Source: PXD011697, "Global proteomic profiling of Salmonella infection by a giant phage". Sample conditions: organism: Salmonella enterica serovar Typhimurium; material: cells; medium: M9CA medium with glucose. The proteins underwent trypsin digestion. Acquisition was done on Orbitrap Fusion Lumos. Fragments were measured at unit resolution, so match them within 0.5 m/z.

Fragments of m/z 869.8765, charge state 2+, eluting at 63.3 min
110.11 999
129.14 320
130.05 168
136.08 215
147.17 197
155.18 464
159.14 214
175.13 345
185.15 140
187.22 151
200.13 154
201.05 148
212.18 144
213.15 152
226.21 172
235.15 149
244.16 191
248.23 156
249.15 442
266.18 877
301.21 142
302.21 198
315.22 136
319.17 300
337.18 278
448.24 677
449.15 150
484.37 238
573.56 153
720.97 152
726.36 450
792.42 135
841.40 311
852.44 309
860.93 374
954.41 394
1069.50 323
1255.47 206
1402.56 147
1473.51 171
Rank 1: HQAFWDIDYDSGER
Probability correct: 99%
PTMs: none; Theoretical neutral mass: 1737.7383 Da; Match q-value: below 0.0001; Neutral mass: 1737.738 Da
Fragment matches: 136.08 imm(Y), 159.14 imm(W), 175.13 y1, 248.23 b2-H2O, 249.15 b2-NH3, 266.18 b2, 319.17 b3-H2O, 337.18 b3, 448.24 y4, 449.15 y4 13C, 484.37 b4, 726.36 y6, 792.42 y13-H2O++, 841.40 y7, 860.93 precursor-H2O++, 954.41 y8, 1069.50 y9, 1255.47 y10, 1402.56 y11, 1473.51 y12